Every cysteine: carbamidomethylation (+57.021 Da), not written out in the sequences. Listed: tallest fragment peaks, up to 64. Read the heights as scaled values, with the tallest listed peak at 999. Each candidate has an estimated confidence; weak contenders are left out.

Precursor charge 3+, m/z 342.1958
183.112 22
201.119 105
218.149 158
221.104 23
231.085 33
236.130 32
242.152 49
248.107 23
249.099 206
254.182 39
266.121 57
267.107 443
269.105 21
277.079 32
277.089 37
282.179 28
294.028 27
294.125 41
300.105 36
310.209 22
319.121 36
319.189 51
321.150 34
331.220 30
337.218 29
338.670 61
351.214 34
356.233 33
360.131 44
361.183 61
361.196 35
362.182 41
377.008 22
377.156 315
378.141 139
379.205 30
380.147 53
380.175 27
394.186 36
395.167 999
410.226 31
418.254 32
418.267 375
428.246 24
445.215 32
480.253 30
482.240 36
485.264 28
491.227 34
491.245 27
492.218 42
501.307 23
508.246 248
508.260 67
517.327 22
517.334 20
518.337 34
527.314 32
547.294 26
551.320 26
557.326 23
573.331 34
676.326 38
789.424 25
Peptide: EHQIVSIAK
ID confidence: fairly high
Molecular formula: C45H77N13O14 | Calculated mass: 1023.5713 Da | Error: -5.6 ppm | Source protein: Acetate--CoA ligase [ADP-forming] I (NEF87_001703, A0ABY6HPG9) | Protein positions: 118-126
Peak labels:
395.167	b3
267.107	b2
418.267	y4
377.156	b3-H2O
508.246	b4
249.099	b2-H2O
218.149	y2
378.141	b3-NH3
338.670	b6-H2O²⁺
491.227	b4-NH3
379.205	int. HQI
480.253	a4
789.424	b7-H2O
428.246	int. QIVS
517.334	y5

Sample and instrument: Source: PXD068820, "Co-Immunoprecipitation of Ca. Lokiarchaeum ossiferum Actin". In terms of species, the sample is from Candidatus Lokiarchaeum ossiferum. The study asks which proteins interact with the archaeal actin homologue (Lokiactin) in the Asgard archaeon Candidatus Lokiarchaeum ossiferum, as part of work on actin-dependent protrusion dynamics and crawling motility. Formaldehyde-crosslinked enrichment cultures were lysed, and Lokiactin complexes were immunoprecipitated with an anti-Lokiactin antibody, with IgG beads as the negative control, in replicate pull-downs. Sample details: material: formaldehyde-crosslinked cell lysate; treatment: anti-Lokiactin antibody pull-down; extract: immunoprecipitation, on-bead digest. Digestion protease: trypsin. The instrument was timsTOF HT.